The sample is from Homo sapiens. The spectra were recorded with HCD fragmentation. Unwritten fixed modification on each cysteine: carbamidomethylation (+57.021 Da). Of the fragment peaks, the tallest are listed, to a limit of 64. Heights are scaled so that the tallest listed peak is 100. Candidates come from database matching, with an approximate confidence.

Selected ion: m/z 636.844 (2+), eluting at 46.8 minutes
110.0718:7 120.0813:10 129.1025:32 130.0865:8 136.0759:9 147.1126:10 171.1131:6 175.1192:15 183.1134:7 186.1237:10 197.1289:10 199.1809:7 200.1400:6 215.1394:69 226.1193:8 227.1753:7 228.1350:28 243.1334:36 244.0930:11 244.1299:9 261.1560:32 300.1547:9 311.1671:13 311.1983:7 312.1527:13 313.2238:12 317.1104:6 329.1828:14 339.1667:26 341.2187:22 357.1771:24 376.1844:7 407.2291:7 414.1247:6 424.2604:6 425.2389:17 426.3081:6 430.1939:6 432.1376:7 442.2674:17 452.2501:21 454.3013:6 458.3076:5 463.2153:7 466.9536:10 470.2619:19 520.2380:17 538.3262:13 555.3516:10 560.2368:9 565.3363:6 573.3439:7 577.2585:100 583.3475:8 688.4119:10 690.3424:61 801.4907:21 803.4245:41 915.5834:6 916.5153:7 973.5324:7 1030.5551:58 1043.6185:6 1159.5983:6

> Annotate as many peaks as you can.
* 129.1025 = y1-H2O
* 130.0865 = y1-NH3
* 147.1126 = y1
* 171.1131 = int GL
* 199.1809 = int LL-CO
* 215.1394 = a2
* 227.1753 = int LL
* 228.1350 = int GGL
* 243.1334 = b2
* 244.0930 = int EGG
* 244.1299 = y2-NH3
* 261.1560 = y2
* 300.1547 = b3
* 317.1104 = int SDN
* 329.1828 = a4
* 339.1667 = b4-H2O
* 341.2187 = int GGLL
* 357.1771 = b4
* 376.1844 = y3
* 442.2674 = a5
* 452.2501 = b5-H2O
* 463.2153 = y4
* 470.2619 = b5
* 520.2380 = y5
* 555.3516 = a6
* 560.2368 = y6-NH3
* 565.3363 = b6-H2O
* 577.2585 = y6
* 583.3475 = b6
* 690.3424 = y7
* 803.4245 = y8
* 916.5153 = y9
* 973.5324 = y10
* 1030.5551 = y11
* 1159.5983 = y12

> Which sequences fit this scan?
LEGGLLIGGSDNK, confident, 99%